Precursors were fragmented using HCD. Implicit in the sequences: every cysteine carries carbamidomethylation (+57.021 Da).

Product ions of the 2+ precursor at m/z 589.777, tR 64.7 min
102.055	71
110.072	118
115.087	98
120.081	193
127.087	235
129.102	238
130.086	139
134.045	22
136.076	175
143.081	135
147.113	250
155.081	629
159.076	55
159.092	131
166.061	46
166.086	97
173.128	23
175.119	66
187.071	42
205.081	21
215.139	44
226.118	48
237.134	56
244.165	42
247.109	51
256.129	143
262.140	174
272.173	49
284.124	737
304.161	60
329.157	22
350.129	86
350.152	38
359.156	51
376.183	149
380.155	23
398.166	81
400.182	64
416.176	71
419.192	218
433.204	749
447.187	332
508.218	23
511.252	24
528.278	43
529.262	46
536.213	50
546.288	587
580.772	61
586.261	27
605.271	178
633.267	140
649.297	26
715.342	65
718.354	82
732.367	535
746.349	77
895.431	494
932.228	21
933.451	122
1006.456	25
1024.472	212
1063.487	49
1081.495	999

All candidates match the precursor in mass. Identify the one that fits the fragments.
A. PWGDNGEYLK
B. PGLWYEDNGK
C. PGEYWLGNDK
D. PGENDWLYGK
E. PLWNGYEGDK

Answer: C
Matched b and y ion counts: 3 for A, 6 for B, 14 for C, 7 for D and 3 for E.

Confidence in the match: secure
Fragment matches: [(1081.495, "y9"), (433.204, "y4"), (284.124, "b3"), (155.081, "b2"), (546.288, "y5"), (732.367, "y6"), (895.431, "y7"), (447.187, "b4"), (147.113, "y1"), (129.102, "y1-H2O"), (127.087, "a2"), (419.192, "a4"), (1024.472, "y8"), (605.271, "a5"), (136.076, "Y immonium"), (262.140, "y2"), (376.183, "y3"), (256.129, "a3"), (633.267, "b5"), (130.086, "y1-NH3"), (159.092, "W immonium"), (718.354, "a6"), (746.349, "b6"), (416.176, "y4-NH3"), (102.055, "E immonium"), (715.342, "y6-NH3"), (400.182, "int LGND"), (580.772, "parent-H2O 2+"), (159.076, "int GE-CO"), (359.156, "y3-NH3"), (536.213, "int GEYW"), (1063.487, "y9-H2O"), (529.262, "y5-NH3"), (528.278, "y5-H2O"), (187.071, "int GE"), (350.152, "int YW"), (1006.456, "y8-H2O")]